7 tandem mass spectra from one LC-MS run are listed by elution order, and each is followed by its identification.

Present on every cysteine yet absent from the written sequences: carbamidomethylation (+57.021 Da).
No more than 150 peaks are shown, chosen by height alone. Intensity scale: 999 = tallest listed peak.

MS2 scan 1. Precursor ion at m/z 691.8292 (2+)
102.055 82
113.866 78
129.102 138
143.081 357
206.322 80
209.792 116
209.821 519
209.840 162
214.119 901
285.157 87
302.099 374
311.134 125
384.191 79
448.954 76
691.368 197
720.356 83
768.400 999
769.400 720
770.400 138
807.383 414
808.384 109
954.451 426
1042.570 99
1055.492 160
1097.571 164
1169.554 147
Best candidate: VNNTFSQTQSEK
Probability: 90%
PTMs: none
Formula: C57H91N17O23
Theoretical neutral mass: 1381.6474 Da
Error: -2.5 ppm
Precursor neutral mass: 1381.644 Da
Residues the ladder does not order: V1-N2, Q7-K12
Fragment assignments:
720.36 → y6
807.38 → y7
954.45 → y8
1055.49 → y9
1169.55 → y10
214.12 → b2
129.10 → y1-H2O
311.13 → b3-NH3
102.06 → Imm-E
808.38 → y7 iso1

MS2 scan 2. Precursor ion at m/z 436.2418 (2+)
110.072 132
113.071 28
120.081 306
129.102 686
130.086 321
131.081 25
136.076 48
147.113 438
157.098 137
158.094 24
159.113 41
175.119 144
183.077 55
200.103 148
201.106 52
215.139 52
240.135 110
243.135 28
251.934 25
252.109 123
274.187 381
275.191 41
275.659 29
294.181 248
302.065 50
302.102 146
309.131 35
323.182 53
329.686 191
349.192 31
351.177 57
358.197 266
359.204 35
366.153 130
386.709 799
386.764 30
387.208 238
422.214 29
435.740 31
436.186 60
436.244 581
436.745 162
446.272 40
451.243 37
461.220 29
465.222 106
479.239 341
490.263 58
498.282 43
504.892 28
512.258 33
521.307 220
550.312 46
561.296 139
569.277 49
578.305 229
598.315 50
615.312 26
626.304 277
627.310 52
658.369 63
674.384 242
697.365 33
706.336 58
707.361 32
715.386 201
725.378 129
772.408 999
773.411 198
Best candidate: VGGHNLFK
Probability: 99%
PTMs: none
Formula: C40H62N12O10
Theoretical neutral mass: 870.4712 Da
Error: -2.5 ppm
Precursor neutral mass: 870.469 Da
Residues the ladder does not order: none
Fragment assignments:
147.11 → y1
294.18 → y2
521.31 → y4
658.37 → y5
329.69 → y5++
715.39 → y6
358.20 → y6++
772.41 → y7
386.71 → y7++
157.10 → b2
351.18 → b4
465.22 → b5
578.31 → b6
725.38 → b7
130.09 → y1-NH3
707.36 → b7-H2O
129.10 → a2
323.18 → a4
550.31 → a6
436.24 → precursor++
252.11 → int(HN)
309.13 → int(GHN)
366.15 → int(GGHN)
422.21 → int(GHNL)
512.26 → int(HNLF)
110.07 → Imm-H
120.08 → Imm-F
387.21 → y7++ iso1
436.75 → precursor++ iso1
773.41 → y7 iso1

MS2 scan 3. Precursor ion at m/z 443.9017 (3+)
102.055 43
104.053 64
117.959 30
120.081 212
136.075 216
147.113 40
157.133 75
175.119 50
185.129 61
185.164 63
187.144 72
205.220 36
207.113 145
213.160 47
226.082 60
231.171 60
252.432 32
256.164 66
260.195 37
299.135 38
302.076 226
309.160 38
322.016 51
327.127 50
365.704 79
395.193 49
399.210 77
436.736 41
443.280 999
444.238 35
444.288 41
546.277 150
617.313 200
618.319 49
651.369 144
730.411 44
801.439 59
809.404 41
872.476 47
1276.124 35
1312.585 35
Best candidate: ENTLAALAFHSR
Probability: 99%
PTMs: none
Formula: C58H92N18O18
Theoretical neutral mass: 1328.6837 Da
Error: -0.3 ppm
Precursor neutral mass: 1328.683 Da
Residues the ladder does not order: E1-L4, H10-S11
Fragment assignments:
175.12 → y1
399.21 → y3
546.28 → y4
617.31 → y5
309.16 → y5++
730.41 → y6
365.70 → y6++
801.44 → y7
872.48 → y8
436.74 → y8++
226.08 → b2-H2O
327.13 → b3-H2O
102.06 → a1
157.13 → int(LA-CO)
185.13 → int(LA)
256.16 → int(LAA)
120.08 → Imm-F
618.32 → y5 iso1

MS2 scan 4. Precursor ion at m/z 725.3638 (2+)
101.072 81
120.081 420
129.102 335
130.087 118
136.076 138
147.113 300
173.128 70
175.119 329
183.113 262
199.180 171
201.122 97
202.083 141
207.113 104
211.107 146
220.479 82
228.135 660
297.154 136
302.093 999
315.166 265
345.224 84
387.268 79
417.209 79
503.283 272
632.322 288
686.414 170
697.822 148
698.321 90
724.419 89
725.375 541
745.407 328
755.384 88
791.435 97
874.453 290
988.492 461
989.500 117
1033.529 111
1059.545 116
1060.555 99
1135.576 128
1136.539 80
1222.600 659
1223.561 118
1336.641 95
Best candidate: INSFNELEENLK
Probability: 99%
PTMs: none
Formula: C63H100N16O23
Theoretical neutral mass: 1448.7147 Da
Error: -1.2 ppm
Precursor neutral mass: 1448.713 Da
Residues the ladder does not order: E9-L11
Fragment assignments:
147.11 → y1
503.28 → y4
632.32 → y5
745.41 → y6
874.45 → y7
988.49 → y8
1222.60 → y10
1336.64 → y11
228.14 → b2
315.17 → b3
129.10 → y1-H2O
130.09 → y1-NH3
211.11 → b2-NH3
297.15 → b3-H2O
202.08 → int(NS)
120.08 → Imm-F
989.50 → y8 iso1

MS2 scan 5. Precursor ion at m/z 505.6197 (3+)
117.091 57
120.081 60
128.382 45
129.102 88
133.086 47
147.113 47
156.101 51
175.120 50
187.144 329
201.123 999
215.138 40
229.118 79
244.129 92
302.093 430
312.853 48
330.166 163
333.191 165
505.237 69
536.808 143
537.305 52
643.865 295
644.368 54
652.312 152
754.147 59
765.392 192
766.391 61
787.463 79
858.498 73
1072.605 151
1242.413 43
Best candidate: DITIDVAKEELLR
Probability: 99%
PTMs: none
Formula: C66H115N17O23
Theoretical neutral mass: 1513.8352 Da
Error: +1.4 ppm
Precursor neutral mass: 1513.837 Da
Residues the ladder does not order: D1-I2, D5-V6, K8-L12
Fragment assignments:
175.12 → y1
787.46 → y6
858.50 → y7
1072.61 → y9
536.81 → y9++
643.87 → y11++
229.12 → b2
330.17 → b3
201.12 → a2
187.14 → int(IT-CO)
215.14 → int(IT)
537.31 → y9++ iso1
644.37 → y11++ iso1
Apparently also in the isolation window: SGVLFGDWK/2 at m/z 504.76, with y1 147.11, b3 244.13, y2 333.19, y4 505.24, y5 652.31, y6 765.39

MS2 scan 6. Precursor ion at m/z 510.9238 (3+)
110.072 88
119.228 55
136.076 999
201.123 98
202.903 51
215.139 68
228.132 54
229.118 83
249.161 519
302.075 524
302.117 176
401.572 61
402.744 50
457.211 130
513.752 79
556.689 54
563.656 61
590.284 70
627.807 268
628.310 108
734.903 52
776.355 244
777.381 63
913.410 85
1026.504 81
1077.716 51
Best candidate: YIDIIHWADQEK
Probability: 90%
PTMs: none
Formula: C71H103N17O21
Theoretical neutral mass: 1529.7514 Da
Error: -1.2 ppm
Precursor neutral mass: 1529.750 Da
Residues the ladder does not order: Y1-I2, D3-I4, W7-K12
Fragment assignments:
776.36 → y6
913.41 → y7
457.21 → y7++
1026.50 → y8
513.75 → y8++
627.81 → y10++
249.16 → a2
201.12 → int(ID-CO)
229.12 → int(ID)
110.07 → Imm-H
136.08 → Imm-Y
628.31 → y10++ iso1

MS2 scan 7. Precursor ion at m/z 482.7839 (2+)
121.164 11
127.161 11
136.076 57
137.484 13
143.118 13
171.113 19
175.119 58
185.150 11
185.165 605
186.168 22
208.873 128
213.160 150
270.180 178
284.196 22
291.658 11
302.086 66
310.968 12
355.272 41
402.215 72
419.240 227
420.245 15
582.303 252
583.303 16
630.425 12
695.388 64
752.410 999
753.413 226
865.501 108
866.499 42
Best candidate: VLGLYPFR
Probability: 99%
PTMs: none
Formula: C48H73N11O10
Theoretical neutral mass: 963.5542 Da
Error: -1.0 ppm
Precursor neutral mass: 963.553 Da
Residues the ladder does not order: P6-F7
Fragment assignments:
175.12 → y1
419.24 → y3
582.30 → y4
291.66 → y4++
695.39 → y5
752.41 → y6
865.50 → y7
213.16 → b2
270.18 → b3
402.22 → y3-NH3
185.17 → a2
143.12 → int(LG-CO)
171.11 → int(LG)
284.20 → int(LGL)
136.08 → Imm-Y
186.17 → a2 iso1
420.25 → y3 iso1
583.30 → y4 iso1
753.41 → y6 iso1
866.50 → y7 iso1

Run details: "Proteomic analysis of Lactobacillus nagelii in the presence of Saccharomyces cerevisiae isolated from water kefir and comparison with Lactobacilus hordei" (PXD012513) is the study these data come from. Cultures TCA-precipitated, acetone washed, urea lysis with glass-bead disruption, DTT reduction, chloroacetamide alkylation, trypsin digestion, C18 desalting; nanoLC C18 120 min gradient on Q Exactive HF, data-dependent HCD, label-free. Recorded for this sample: organism: Liquorilactobacillus hordei; strain: TMW 1.1822; material: whole culture cells; treatment: none (single culture); time: 10 hour; medium: water kefir medium. The protease used was trypsin. Run on Q Exactive HF, fragmented with HCD.